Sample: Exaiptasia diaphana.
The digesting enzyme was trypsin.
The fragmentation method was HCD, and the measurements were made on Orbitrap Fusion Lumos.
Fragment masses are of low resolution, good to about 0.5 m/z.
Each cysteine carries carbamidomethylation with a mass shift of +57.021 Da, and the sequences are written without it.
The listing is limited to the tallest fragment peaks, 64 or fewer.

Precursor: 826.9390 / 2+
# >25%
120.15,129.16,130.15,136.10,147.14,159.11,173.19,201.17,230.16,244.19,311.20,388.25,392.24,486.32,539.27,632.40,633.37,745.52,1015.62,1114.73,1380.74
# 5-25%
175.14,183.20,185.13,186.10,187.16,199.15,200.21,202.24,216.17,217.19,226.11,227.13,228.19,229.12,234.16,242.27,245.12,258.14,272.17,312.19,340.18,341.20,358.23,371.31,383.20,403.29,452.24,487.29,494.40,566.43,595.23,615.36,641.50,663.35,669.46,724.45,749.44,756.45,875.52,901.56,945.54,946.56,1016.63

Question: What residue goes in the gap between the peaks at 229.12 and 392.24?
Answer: That is a gap of 163.12, so it matches tyrosine (Y) (residue mass 163.06).

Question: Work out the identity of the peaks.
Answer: imm. F at 120.15, y1-H2O at 129.16, imm. Y at 136.10, y1 at 147.14, a2 at 201.17, b2 at 229.12, y2-NH3 at 258.14, y3-NH3 at 371.31, y3 at 388.25, b3 at 392.24, b4 at 539.27, y5-NH3 at 615.36, y5 at 632.40, y5 13C at 633.37, a6 at 724.45, y6 at 745.52, y8 at 901.56, y9 at 1015.62, y9 13C at 1016.63, y10 at 1114.73

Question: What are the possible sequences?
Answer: DIYM[Oxidation]VNGVIPFLQK 0.99